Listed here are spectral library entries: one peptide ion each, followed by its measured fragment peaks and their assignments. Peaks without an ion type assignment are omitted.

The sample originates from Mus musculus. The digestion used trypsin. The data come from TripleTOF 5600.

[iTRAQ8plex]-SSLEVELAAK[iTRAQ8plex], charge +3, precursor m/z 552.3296
BEGIN PEAKS
102.05(8) (immonium E)
392.25(6) (b1)
451.32(35) (y1)
461.27(18) (b2-H2O)
479.27(20) (b2)
522.36(28) (y2)
564.36(14) (a3)
574.35(12) (b3-H2O)
592.36(18) (b3)
593.39(22) (y3)
693.41(10) (a4)
703.40(6) (b4-H2O)
706.48(7) (y4)
721.41(100) (b4)
820.47(23) (b5)
949.52(47) (b6)
END PEAKS
ID confidence: very strong

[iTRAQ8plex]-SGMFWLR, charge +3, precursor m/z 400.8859
BEGIN PEAKS
104.05(23) (immonium M)
112.09(5) (immonium R-NH3)
158.09(24) (y1-NH3)
159.09(68) (immonium W)
175.12(78) (y1)
229.13(6) (y3-NH3++)
271.18(23) (y2-NH3)
272.18(25) (int WL-CO)
288.20(46) (y2)
300.17(7) (int WL)
305.21(6) (cleaved tag)
306.16(26) (int FW-CO)
334.15(20) (int FW)
364.25(8) (a1)
392.24(44) (b1)
421.27(10) (a2)
431.25(40) (b2-H2O)
449.26(100) (b2)
457.25(14) (y3-NH3)
474.28(90) (y3)
552.31(25) (a3)
580.30(20) (b3)
604.32(7) (y4-NH3)
621.35(76) (y4)
752.40(8) (y5)
809.41(6) (y6)
END PEAKS
ID confidence: very strong

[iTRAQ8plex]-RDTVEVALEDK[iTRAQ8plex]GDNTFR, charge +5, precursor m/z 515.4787
BEGIN PEAKS
175.12(34) (y1)
423.23(17) (y3)
537.27(31) (y4)
559.31(16) (b2-NH3)
576.33(30) (b2)
709.32(56) (y6)
734.39(16) (int EDK[iTRAQ8plex]G)
748.46(15) (a4)
759.43(20) (b4-NH3)
776.45(19) (b4)
877.50(38) (a5)
905.50(100) (b5)
1004.56(68) (b6)
1047.61(17) (a7)
1075.60(70) (b7)
1141.62(21) (y7)
1385.69(16) (y9)
1498.78(15) (y10)
END PEAKS
ID confidence: very strong